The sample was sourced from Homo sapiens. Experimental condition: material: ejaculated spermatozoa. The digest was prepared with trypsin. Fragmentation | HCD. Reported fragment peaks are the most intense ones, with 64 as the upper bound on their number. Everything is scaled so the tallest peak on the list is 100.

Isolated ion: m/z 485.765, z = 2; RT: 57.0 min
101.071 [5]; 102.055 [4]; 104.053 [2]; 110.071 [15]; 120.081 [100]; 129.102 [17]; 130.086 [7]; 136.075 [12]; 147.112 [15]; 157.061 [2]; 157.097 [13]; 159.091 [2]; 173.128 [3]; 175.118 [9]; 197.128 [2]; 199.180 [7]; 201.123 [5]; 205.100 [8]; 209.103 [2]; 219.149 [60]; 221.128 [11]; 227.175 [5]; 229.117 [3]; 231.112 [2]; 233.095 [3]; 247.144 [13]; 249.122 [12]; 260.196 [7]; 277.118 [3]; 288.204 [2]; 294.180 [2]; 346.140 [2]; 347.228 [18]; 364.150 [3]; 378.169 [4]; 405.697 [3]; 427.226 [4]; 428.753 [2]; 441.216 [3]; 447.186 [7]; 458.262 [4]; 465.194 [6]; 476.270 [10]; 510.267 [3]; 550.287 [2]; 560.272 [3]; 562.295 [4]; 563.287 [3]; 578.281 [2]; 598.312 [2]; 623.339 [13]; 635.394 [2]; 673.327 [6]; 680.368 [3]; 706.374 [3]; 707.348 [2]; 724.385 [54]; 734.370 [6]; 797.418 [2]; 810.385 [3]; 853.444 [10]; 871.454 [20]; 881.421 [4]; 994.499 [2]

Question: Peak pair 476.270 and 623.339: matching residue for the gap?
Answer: Spacing 147.069 -> phenylalanine (F), residue mass 147.068.

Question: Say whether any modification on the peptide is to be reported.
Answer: No, none.

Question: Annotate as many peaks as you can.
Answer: 147.112 y1 | 260.196 y2 | 347.228 y3 | 476.270 y4 | 623.339 y5 | 724.385 y6 | 871.454 y7 | 247.144 b2 | 129.102 y1-18 | 130.086 y1-17 | 458.262 y4-18 | 706.374 y6-18 | 853.444 y7-18 | 427.226 y7-18^2 | 219.149 a2 | 173.128 int SL-28 | 201.123 int SL | 221.128 int FT-28 | 231.112 int FT-18 | 249.122 int FT | 277.118 int FE | 346.140 int FES-18 | 364.150 int FES | 465.194 int TFES | 102.055 imm E | 120.081 imm F

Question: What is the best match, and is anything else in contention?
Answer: VFTFESLK (99%)

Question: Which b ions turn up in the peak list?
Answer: b2.

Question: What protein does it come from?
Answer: Sperm-associated antigen 17 (SPAG17, Q6Q759), residues 601 to 608.